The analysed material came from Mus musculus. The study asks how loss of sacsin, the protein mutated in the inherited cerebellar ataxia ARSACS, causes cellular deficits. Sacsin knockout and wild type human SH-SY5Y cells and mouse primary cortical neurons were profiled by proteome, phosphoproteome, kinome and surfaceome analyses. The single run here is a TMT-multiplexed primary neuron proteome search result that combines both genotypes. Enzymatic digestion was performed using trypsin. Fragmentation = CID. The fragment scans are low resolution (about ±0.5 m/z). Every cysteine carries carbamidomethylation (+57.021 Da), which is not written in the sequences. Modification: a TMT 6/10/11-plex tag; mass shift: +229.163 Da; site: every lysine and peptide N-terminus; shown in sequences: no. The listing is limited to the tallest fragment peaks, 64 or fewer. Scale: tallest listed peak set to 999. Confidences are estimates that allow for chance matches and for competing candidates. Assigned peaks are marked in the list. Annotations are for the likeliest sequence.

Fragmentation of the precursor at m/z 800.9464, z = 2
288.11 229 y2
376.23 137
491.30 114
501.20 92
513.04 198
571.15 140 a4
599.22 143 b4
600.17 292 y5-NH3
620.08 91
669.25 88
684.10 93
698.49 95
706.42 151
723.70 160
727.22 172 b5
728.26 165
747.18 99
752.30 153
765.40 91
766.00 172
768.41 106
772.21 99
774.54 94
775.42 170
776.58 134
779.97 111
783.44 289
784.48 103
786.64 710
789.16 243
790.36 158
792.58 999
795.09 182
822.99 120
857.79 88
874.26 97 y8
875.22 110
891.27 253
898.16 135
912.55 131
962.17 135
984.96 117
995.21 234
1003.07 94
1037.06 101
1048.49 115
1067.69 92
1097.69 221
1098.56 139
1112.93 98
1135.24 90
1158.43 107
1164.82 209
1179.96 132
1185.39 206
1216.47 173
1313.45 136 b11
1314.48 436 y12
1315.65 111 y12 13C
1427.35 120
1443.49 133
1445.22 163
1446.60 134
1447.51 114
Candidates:
1. GVNVQGLSAEEIR [near certain, 98%]
Elemental formula: C65[13C]4H118N19[15N]O23
Monoisotopic mass: 1599.8783 Da
Mass error: -0.0 ppm
Bonds covered: 4 of 12
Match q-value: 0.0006
Observed mass: 1599.878 Da
Residues the ladder does not order: V2-V4, G6-E11, I12-R13